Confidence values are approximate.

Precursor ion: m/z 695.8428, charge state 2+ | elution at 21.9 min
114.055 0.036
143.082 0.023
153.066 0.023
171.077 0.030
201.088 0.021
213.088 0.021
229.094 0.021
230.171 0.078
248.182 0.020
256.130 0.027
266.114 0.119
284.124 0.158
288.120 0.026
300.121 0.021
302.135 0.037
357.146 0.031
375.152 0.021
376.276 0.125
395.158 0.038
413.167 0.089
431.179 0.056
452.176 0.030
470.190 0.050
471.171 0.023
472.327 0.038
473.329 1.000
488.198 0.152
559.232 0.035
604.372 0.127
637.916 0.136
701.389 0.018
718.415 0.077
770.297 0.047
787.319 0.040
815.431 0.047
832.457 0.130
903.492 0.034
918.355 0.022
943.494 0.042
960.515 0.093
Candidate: (+42.01)-ASTEGANNMPK(+229.16) (firm)
Modifications: acetylation on the N-terminus and a TMT 6/10/11-plex tag on K11; Molecular formula: C54[13C]4H96N15[15N]O21S; Calculated mass: 1389.6761 Da; Mass error: -3.6 ppm; Bond coverage: 10 of 10; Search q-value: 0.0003; Protein match: Excitatory amino acid transporter 2 (Slc1a2, P43006); Organism: Mus musculus; Observed mass: 1389.671 Da
Fragment ions: y1 376.276, y2 473.329, y3 604.372, y4 718.415, y5 832.457, y6 903.492, y7 960.515, b1 114.055, b2 201.088, b3 302.135, b4 431.179, b5 488.198, b6 559.232, b8 787.319, b9 918.355, y4-NH3 701.389, y5-NH3 815.431, y7-NH3 943.494, b3-H2O 284.124, b4-H2O 413.167, b5-H2O 470.190, b8-NH3 770.297, int NN 229.094, int TEG 288.120, int STEG 375.152, cleaved tag 230.171

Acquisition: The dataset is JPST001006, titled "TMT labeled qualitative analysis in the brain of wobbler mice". Sampled organism(s): Mus musculus. Digestion protease: trypsin. Instrument: Q Exactive.